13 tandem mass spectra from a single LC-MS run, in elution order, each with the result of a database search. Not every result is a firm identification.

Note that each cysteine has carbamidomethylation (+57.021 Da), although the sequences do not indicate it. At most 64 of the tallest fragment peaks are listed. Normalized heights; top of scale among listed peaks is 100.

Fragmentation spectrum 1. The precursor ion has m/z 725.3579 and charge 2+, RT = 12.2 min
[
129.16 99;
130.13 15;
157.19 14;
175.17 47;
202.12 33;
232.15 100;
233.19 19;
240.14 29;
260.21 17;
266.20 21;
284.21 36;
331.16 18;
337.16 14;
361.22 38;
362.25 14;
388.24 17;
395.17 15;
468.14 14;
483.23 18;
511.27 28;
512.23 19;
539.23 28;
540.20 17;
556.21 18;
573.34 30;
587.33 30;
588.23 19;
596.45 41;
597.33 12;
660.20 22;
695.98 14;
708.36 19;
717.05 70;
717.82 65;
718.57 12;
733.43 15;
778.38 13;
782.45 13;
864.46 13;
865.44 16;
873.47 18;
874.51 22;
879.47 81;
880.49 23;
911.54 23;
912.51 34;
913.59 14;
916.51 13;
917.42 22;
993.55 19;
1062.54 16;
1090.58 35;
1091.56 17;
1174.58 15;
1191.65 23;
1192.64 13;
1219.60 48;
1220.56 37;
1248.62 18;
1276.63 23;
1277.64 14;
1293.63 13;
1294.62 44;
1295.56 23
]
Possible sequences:
1. MKQEPVKPEEGR with a sodium ion in place of a proton (+21.982 Da); the site is not settled	0.90
Assignments: 175.17 [y(1)], 361.22 [y(3)], 587.33 [y(5)], 911.54 [y(8)], 1062.54 [y(9)], 260.21 [b(2)], 388.24 [b(3)], 539.23 [b(4)], 157.19 [y(1)-H2O], 511.27 [a(4)], 232.15 [y(2) or a(2)]

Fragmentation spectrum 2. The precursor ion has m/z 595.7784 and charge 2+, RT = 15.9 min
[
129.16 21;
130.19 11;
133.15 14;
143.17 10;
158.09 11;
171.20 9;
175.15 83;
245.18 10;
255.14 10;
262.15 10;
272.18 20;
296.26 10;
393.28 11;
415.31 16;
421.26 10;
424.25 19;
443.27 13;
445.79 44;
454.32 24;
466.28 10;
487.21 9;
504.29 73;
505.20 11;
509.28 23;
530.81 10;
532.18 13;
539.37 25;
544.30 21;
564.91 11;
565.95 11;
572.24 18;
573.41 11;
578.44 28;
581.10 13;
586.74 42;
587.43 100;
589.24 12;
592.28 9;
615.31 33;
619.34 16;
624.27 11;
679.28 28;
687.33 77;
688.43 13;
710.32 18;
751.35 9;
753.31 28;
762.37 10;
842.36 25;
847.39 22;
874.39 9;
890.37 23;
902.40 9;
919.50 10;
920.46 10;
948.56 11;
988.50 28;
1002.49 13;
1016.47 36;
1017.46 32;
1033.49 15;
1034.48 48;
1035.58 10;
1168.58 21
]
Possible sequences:
1. LGIHEDSQNR + a sodium ion in place of a proton (+21.982 Da) (site open)	0.90
Assignments: 175.15 [y(1)], 504.29 [y(4)], 619.34 [y(5)], 454.32 [y(7)++], 539.37 [y(9)++], 171.20 [b(2)], 421.26 [b(4)], 572.24 [b(5)], 687.33 [b(6)], 902.40 [b(8)], 1016.47 [b(9)], 158.09 [y(1)-NH3], 272.18 [y(2)-NH3], 487.21 [y(4)-NH3], 753.31 [y(6)-NH3], 890.37 [y(7)-NH3], 1002.49 [y(8)-H2O], 143.17 [a(2)], 393.28 [a(4)], 586.74 [precursor-H2O++], 505.20 [y(4) isotope], 688.43 [b(6) isotope]

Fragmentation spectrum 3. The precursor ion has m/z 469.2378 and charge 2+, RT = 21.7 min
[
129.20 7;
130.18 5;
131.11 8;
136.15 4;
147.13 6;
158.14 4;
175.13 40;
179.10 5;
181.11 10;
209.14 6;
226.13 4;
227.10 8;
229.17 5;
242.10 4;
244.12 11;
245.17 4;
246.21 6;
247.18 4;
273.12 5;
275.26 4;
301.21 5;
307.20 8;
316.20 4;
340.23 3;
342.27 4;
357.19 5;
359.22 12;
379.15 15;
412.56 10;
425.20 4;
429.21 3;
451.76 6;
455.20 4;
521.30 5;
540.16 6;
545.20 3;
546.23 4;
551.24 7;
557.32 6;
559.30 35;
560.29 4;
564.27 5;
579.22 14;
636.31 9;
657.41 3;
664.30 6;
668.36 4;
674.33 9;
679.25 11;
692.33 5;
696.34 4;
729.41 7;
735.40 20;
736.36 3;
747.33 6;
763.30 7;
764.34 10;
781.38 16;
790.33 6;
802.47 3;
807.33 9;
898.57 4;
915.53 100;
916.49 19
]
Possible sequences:
1. LQDAEIAR and a sodium ion in place of a proton (+21.982 Da), position not fixed by the fragments	0.90
Assignments: 175.13 [y(1)], 246.21 [y(2)], 359.22 [y(3)], 559.30 [y(5)], 696.34 [y(6)], 412.56 [y(7)++], 242.10 [b(2)], 379.15 [b(3)], 579.22 [b(5)], 692.33 [b(6)], 763.30 [b(7)], 158.14 [y(1)-NH3], 229.17 [y(2)-NH3], 342.27 [y(3)-NH3], 679.25 [y(6)-NH3], 807.33 [y(7)-NH3], 674.33 [b(6)-H2O], 551.24 [a(5)], 664.30 [a(6)], 735.40 [a(7)], 560.29 [y(5) isotope]

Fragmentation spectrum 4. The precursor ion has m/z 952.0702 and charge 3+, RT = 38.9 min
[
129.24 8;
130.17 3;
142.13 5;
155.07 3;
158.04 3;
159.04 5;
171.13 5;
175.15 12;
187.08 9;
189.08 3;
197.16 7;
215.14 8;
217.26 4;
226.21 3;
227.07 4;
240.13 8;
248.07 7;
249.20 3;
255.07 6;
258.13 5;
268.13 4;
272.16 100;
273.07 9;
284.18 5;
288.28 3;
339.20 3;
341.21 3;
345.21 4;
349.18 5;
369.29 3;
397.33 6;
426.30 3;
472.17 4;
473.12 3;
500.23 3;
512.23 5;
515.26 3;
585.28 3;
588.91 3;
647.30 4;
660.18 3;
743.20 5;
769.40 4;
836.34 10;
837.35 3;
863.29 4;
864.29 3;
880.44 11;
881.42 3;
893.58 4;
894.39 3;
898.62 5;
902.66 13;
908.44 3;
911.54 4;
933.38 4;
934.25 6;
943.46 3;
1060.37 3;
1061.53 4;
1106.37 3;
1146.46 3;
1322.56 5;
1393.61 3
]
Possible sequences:
1. LTSCTPGLEDEKEASENETDMEDPR selected as M+1	0.90
Calculated mass: 2852.1964 Da
Cleavages seen: 9 of 24
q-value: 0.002
Assignments: 175.15 [y(1)], 272.16 [y(2)], 647.30 [y(5)], 863.29 [y(7)], 1106.37 [y(9)], 1322.56 [y(11)], 1393.61 [y(12)], 880.44 [y(23)+++], 215.14 [b(2)], 660.18 [b(6)], 369.29 [y(3)-H2O], 197.16 [b(2)-H2O], 284.18 [b(3)-H2O], 187.08 [a(2)], 864.29 [y(7) isotope]

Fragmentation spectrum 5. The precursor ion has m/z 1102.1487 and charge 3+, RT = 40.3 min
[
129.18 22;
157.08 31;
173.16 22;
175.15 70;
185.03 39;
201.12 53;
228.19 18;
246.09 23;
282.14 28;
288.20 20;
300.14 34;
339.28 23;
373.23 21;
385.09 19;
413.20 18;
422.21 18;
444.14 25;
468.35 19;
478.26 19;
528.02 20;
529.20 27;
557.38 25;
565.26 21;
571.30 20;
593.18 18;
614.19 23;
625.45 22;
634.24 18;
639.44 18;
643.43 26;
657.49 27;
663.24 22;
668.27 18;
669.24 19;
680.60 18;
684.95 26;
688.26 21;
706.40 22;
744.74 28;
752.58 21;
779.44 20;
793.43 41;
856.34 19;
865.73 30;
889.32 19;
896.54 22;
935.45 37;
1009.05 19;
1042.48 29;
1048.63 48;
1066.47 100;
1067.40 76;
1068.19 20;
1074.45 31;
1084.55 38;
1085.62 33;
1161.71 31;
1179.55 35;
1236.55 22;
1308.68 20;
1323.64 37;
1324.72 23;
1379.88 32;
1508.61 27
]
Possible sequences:
1. EATPSPISESHSDETIPSDSGIGTDNNSTSDR selected as M+1	0.90
Calculated mass: 3302.4295 Da
Cleavages seen: 10 of 31
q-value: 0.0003
Assignments: 175.15 [y(1)], 478.26 [y(4)], 565.26 [y(5)], 793.43 [y(7)], 1066.47 [y(10)], 1179.55 [y(11)], 1236.55 [y(12)], 1323.64 [y(13)], 1084.55 [y(21)++], 201.12 [b(2)], 157.08 [y(1)-H2O], 1508.61 [y(15)-NH3], 173.16 [a(2)], 1067.40 [y(10) isotope], 1324.72 [y(13) isotope]

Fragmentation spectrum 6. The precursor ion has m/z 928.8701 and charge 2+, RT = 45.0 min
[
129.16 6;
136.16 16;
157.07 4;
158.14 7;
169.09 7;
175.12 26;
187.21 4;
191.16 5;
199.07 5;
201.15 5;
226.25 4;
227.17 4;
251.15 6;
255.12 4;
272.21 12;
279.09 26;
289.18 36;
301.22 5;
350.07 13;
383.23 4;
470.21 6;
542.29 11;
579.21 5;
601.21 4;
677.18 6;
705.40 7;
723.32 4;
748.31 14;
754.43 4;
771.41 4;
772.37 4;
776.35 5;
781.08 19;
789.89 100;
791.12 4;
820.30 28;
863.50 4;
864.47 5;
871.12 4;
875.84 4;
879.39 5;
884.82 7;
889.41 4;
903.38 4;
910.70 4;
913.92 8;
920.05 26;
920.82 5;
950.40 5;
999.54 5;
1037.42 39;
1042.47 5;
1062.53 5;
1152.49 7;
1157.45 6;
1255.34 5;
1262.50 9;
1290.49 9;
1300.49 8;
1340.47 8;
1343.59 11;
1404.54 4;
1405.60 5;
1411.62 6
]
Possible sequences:
1. YDAFGEDSSSAMGVENR and a sodium ion in place of a proton (+21.982 Da), position not fixed by the fragments	0.90
Assignments: 175.12 [y(1)], 289.18 [y(2)], 705.40 [y(6)], 776.35 [y(7)], 863.50 [y(8)], 950.40 [y(9)], 1037.42 [y(10)], 754.43 [y(14)++], 789.89 [y(15)++], 279.09 [b(2)], 350.07 [b(3)], 820.30 [b(7)], 1340.47 [b(13)], 157.07 [y(1)-H2O], 158.14 [y(1)-NH3], 272.21 [y(2)-NH3], 1343.59 [y(13)-NH3], 781.08 [y(15)-H2O++], 889.41 [b(8)-H2O], 251.15 [a(2)], 677.18 [a(6)], 879.39 [a(8)], 1411.62 [a(14)], 920.05 [precursor-H2O++]

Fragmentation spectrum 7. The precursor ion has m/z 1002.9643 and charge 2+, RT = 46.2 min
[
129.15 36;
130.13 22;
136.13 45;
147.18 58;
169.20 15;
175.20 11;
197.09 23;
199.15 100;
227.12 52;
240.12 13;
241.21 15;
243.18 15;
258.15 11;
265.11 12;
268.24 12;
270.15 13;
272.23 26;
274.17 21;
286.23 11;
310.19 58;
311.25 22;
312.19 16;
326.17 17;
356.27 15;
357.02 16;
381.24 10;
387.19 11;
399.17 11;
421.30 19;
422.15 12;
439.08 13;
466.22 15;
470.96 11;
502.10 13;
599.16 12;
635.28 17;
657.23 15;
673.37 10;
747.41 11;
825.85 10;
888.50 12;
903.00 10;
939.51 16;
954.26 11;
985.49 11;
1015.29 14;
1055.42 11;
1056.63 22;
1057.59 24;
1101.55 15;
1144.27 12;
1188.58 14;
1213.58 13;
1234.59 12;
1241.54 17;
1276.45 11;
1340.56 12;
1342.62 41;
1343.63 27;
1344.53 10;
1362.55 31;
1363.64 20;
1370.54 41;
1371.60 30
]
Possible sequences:
1. LLESSLSSSEGEEPVEYK and a sodium ion in place of a proton (+21.982 Da), position not fixed by the fragments	0.90
Assignments: 147.18 [y(1)], 310.19 [y(2)], 439.08 [y(3)], 635.28 [y(5)], 1101.55 [y(9)], 1188.58 [y(10)], 1362.55 [y(12)], 227.12 [b(2)], 356.27 [b(3)], 1055.42 [b(10)], 1241.54 [b(12)], 1370.54 [b(13)], 129.15 [y(1)-H2O], 199.15 [a(2)], 1213.58 [a(12)], 1342.62 [a(13)], 136.13 [Imm-Y], 1363.64 [y(12) isotope], 1371.60 [b(13) isotope]

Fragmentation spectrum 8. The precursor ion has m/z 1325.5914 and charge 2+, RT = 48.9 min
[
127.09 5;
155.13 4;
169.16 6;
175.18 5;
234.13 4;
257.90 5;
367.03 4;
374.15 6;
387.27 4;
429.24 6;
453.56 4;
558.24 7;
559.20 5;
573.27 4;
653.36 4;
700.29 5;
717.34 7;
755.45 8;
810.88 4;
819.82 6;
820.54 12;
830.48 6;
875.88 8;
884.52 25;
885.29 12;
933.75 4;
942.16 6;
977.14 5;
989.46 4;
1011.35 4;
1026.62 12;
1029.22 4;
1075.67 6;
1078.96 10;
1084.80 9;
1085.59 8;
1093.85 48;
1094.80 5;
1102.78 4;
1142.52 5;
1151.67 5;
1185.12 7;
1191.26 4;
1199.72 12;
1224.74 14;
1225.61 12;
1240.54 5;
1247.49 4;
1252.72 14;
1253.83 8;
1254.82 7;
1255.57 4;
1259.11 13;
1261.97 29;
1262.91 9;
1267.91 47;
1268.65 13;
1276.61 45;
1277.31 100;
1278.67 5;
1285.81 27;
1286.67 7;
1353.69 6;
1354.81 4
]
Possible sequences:
1. GPPDFSS(+79.97)DEEREPTPVLGSGAAAAGR	0.65
2. GPPDFS(+79.97)SDEEREPTPVLGSGAAAAGR	0.30
These differ only in where the modification sits.
Assignments (top candidate): 175.18 [y(1)], 374.15 [y(4)], 717.34 [y(9)], 830.48 [y(10)], 1026.62 [y(12)], 1224.74 [y(14)], 1353.69 [y(15)], 755.45 [y(16)++], 884.52 [y(18)++], 942.16 [y(19)++], 1142.52 [y(22)++], 155.13 [b(2)], 367.03 [b(4)], 700.29 [y(9)-NH3], 1093.85 [y(22)-H3PO4++], 234.13 [b(3)-H2O], 127.09 [a(2)], 1199.72 [y(24)-H3PO4++ or b(11)-H3PO4], 1276.61 [precursor-H3PO4++], 1225.61 [y(14) isotope], 1354.81 [y(15) isotope]

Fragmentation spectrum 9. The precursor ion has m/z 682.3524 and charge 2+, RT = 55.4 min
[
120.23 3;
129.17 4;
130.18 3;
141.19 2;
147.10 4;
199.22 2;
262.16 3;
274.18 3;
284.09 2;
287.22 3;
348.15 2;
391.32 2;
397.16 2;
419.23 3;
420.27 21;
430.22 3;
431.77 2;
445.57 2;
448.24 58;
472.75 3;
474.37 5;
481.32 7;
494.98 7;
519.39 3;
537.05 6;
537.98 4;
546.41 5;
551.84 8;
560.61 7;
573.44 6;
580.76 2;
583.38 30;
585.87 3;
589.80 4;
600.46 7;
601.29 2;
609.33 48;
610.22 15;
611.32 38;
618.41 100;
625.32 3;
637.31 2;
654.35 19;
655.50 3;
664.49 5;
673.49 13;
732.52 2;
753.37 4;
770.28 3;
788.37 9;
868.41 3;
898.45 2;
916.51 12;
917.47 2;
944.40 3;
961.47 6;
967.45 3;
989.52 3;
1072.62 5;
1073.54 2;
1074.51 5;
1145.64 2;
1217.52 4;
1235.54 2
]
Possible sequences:
1. KVM(+15.99)HLQDVEVK and a sodium ion in place of a proton (+21.982 Da), position not fixed by the fragments	0.90
Assignments: 147.10 [y(1)], 474.37 [y(4)], 611.32 [y(5)], 618.41 [y(10)++], 625.32 [b(5)], 753.37 [b(6)], 129.17 [y(1)-H2O], 961.47 [a(8)], 609.33 [b(10)++ or y(10)-H2O++], 673.49 [precursor-H2O++]

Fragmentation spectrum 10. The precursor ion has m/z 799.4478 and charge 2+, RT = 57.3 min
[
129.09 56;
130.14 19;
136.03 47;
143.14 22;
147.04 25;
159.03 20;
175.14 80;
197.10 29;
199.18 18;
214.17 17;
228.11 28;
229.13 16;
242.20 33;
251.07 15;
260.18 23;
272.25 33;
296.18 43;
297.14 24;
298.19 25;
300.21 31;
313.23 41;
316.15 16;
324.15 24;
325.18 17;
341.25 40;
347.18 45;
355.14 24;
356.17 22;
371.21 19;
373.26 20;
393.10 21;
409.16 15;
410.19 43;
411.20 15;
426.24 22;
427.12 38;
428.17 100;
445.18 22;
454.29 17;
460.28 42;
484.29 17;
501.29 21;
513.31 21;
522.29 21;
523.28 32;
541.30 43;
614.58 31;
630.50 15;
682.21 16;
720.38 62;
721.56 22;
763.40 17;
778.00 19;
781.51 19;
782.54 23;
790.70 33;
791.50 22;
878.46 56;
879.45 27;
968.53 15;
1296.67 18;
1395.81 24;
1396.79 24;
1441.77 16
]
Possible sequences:
1. KIEEIKDFLLTAR, carrying a sodium ion in place of a proton (+21.982 Da) at an undetermined site	0.90
Assignments: 175.14 [y(1)], 347.18 [y(3)], 460.28 [y(4)], 720.38 [y(6)], 242.20 [b(2)], 393.10 [b(3)], 522.29 [b(4)], 763.40 [b(6)], 878.46 [b(7)], 513.31 [b(8)++], 228.11 [y(2)-H2O], 214.17 [a(2)], 1395.81 [a(12)], 790.70 [precursor-H2O++], 721.56 [y(6) isotope], 879.45 [b(7) isotope]

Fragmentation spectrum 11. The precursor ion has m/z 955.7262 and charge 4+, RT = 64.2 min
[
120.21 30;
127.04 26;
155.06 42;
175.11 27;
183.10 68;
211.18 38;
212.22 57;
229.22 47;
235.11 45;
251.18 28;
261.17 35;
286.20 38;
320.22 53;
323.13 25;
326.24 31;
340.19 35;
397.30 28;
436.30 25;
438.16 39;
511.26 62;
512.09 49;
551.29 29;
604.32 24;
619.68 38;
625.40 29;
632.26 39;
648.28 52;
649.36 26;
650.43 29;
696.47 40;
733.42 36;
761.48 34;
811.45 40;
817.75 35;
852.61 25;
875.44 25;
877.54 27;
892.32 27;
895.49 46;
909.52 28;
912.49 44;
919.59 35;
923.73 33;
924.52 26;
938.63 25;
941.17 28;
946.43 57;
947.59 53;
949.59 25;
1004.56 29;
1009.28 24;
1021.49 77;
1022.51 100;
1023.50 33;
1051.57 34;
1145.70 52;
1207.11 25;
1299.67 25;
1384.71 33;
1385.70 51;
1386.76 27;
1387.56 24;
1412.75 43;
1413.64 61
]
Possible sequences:
1. GDFFPPERPQQ(+0.98)LPHGLGGIGMGLGPGGQPIDANHLNK	0.25
2. GDFFPPERPQ(+0.98)QLPHGLGGIGMGLGPGGQPIDANHLNK	0.15
3. GDFFPPERPQQLPHGLGGIGMGLGPGGQ(+0.98)PIDANHLNK	0.15
These differ only in where the modification sits.
Assignments (top candidate): 261.17 [y(2)], 511.26 [y(4)], 625.40 [y(5)], 696.47 [y(6)], 811.45 [y(7)], 924.52 [y(8)], 1021.49 [y(9)], 320.22 [b(3)], 946.43 [b(8)], 1413.64 [b(12)], 909.52 [b(16)++], 1051.57 [b(20)++], 1145.70 [b(22)++], 155.06 [b(2)-H2O], 120.21 [Imm-F]

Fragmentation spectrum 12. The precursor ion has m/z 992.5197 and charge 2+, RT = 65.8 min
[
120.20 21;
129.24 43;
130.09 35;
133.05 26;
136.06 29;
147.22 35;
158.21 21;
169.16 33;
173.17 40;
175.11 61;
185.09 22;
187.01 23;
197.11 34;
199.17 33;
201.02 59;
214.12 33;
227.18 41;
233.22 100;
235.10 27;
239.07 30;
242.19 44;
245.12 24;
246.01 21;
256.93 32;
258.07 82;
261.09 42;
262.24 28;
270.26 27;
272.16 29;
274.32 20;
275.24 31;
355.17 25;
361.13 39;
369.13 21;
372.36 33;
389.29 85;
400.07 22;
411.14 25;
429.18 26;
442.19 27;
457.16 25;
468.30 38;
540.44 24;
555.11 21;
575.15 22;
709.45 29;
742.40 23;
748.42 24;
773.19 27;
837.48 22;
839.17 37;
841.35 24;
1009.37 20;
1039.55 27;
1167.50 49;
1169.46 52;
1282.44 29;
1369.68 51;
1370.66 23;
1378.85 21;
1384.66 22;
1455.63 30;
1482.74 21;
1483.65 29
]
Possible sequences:
1. FIQLLSDQSDQSVLIQK with a sodium ion in place of a proton (+21.982 Da); the site is not settled	0.90
Assignments: 147.22 [y(1)], 275.24 [y(2)], 1039.55 [y(9)], 1167.50 [y(10)], 1282.44 [y(11)], 1369.68 [y(12)], 1482.74 [y(13)], 261.09 [b(2)], 389.29 [b(3)], 1169.46 [b(10)], 1384.66 [b(12)], 1483.65 [b(13)], 233.22 [a(2)], 361.13 [a(3)], 1370.66 [y(12) isotope]

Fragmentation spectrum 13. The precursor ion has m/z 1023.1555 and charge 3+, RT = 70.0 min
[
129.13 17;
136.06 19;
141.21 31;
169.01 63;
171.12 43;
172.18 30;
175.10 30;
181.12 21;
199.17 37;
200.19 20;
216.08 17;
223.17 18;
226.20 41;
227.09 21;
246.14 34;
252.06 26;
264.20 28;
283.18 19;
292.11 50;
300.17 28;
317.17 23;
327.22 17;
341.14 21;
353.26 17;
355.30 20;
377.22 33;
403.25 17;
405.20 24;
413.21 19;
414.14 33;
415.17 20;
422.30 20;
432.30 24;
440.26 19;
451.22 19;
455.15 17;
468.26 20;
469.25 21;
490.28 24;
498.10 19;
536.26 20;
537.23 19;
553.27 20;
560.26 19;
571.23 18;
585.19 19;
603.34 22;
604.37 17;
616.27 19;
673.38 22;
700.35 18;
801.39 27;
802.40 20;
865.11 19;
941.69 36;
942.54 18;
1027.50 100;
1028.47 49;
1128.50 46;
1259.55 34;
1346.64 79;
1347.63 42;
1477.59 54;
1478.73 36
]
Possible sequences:
1. IGTPAMNMATPTPGHIMSMTPEQLQAWR	0.99
Calculated mass: 3066.4548 Da
Cleavages seen: 14 of 27
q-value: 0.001
Termini: one end was not made by the enzyme
Assignments: 175.10 [y(1)], 181.12 [y(2)++], 432.30 [y(3)], 560.26 [y(4)], 673.38 [y(5)], 801.39 [y(6)], 1027.50 [y(8)], 1128.50 [y(9)], 1259.55 [y(10)], 1346.64 [y(11)], 941.69 [y(16)++], 171.12 [b(2)], 440.26 [b(5)], 571.23 [b(6)], 414.14 [y(3)-H2O], 422.30 [b(5)-H2O], 553.27 [b(6)-H2O], 341.14 [a(4)], 1028.47 [y(8) isotope], 1347.63 [y(11) isotope]

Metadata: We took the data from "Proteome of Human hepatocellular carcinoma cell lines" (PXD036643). The sample was taken from Homo sapiens. Experimental condition: run type: fraction series; strain: HCCLM3; material: cultured cells; health: hepatocellular carcinoma; medium: DMEM with 10% fetal bovine serum; extract: whole-cell lysate tryptic peptides, high-pH reversed-phase fractionated; fraction: 1. Proteins were proteolysed with trypsin. Mass spectrometer Q Exactive HF, fragmentation HCD. The fragment scans are low resolution (about ±0.5 m/z).